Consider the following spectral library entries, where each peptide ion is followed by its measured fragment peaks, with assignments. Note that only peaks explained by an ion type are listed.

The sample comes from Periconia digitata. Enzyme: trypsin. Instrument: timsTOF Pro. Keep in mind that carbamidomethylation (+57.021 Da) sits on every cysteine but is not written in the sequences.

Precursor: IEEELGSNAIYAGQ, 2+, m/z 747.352
275.129 16 y3
438.204 17 y4
501.214 39 b4
551.280 25 y5
614.301 12 b5
622.318 27 y6
758.363 9 b7
872.389 21 b8
880.406 12 y9
925.422 18 b9-H2O
943.426 100 b9
993.503 22 y10
1039.501 22 b10-NH3
1056.515 82 b10
1201.570 12 b11-H2O
1219.573 8 b11
1273.613 14 b12-NH3
1290.612 28 b12
P(correct): 0.99

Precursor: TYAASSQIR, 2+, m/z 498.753
237.120 4 a2
265.113 2 b2
288.202 1 y2
374.163 1 internal ASSQ
503.291 2 y4
590.324 17 y5
661.357 33 y6
732.393 100 y7
895.452 6 y8
P(correct): 0.99